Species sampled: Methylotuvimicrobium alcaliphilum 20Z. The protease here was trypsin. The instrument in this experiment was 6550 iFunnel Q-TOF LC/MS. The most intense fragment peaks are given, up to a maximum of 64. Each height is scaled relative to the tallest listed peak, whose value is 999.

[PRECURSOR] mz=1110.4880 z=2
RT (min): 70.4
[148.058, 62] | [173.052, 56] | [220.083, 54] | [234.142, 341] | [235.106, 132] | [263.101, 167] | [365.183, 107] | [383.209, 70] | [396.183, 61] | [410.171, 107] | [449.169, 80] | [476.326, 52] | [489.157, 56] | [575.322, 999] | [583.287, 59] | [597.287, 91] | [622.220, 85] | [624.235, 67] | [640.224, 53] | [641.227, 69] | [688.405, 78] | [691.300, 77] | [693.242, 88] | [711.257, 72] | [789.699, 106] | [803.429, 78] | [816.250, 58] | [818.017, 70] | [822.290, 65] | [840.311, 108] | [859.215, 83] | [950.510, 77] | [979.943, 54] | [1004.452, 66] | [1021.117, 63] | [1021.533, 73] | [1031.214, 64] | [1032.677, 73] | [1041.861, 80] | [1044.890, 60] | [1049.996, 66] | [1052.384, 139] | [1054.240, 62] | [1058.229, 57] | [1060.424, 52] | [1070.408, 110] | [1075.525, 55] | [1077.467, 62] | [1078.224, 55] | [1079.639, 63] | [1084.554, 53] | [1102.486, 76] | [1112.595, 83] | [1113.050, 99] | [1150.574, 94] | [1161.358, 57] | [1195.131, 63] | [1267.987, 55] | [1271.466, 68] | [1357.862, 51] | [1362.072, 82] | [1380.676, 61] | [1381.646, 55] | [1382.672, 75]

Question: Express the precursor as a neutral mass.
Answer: 2218.961 Da, where the mass equals 2 times (m/z − 1.00728).

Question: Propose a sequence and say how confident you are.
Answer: DFFDDAETEEAFDIPLMSK (secure, 99%)

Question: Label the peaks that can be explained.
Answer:
mz,ion
234.142,y2
235.106,a2
263.101,b2
365.183,y3
410.171,b3
449.169,internal FDDA
575.322,y5
622.220,b5-H2O
640.224,b5
688.405,y6
693.242,b6-H2O
711.257,b6
803.429,y7
822.290,b7-H2O
840.311,b7
950.510,y8
1021.533,y9
1052.384,b9-H2O
1070.408,b9
1150.574,y10
1380.676,y12

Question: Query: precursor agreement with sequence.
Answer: The m/z should be 1110.4881 in theory, so the error is -0.1 ppm.

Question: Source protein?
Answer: Protein-export membrane protein SecG (secG, G4T1R6), residues 82 to 100.

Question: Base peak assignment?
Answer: m/z 575.322 = y5; the last 5 residues (PLMSK), charge 1+.